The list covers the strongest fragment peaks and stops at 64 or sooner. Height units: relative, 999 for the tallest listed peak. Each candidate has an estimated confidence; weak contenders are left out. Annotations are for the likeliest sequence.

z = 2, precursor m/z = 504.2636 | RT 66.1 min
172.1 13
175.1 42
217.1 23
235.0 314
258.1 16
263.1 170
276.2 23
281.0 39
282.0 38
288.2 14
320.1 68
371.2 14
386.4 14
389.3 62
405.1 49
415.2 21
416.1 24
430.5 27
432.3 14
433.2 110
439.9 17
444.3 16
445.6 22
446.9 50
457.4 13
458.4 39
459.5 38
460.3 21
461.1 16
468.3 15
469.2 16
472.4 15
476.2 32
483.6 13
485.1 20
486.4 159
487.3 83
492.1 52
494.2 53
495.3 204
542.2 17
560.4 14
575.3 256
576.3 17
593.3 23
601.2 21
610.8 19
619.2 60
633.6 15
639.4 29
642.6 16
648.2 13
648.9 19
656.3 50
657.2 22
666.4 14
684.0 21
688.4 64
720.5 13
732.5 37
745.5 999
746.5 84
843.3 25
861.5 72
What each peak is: 276.2: y2 | 389.3: y3 | 575.3: y4 | 688.4: y5 | 745.5: y6 | 446.9: y7^2 | 263.1: b2 | 320.1: b3 | 433.2: b4 | 619.2: b5 | 732.5: b6 | 861.5: b7 | 415.2: b4-18 | 601.2: b5-18 | 843.3: b7-18 | 235.0: a2 | 495.3: precursor-18^2 | 576.3: y4+i | 746.5: y6+i
Ranked matches:
* DFGLWLEK (99%)
Mods: none
Chemical formula: C49H70N10O13
Calculated monoisotopic mass: 1006.5124 Da
Precursor mass error: +0.3 ppm
Cleavages seen: 7 of 7
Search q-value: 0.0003
Stretches of unproven order: none

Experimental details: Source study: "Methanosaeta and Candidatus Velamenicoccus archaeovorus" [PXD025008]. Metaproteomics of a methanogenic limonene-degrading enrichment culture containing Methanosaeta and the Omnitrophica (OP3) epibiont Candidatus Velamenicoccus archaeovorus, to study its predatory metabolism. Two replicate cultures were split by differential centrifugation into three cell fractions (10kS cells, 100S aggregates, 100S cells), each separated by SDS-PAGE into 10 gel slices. Sample conditions: run type: fraction series; organism: Methanosaeta and Candidatus Velamenicoccus archaeovorus (enrichment culture); material: cells; medium: methanogenic medium with limonene as carbon source; fraction: gel slice 10. Digest: trypsin. Run on LTQ Orbitrap Velos, fragmented with CID. Fragment tolerance: 0.5 m/z.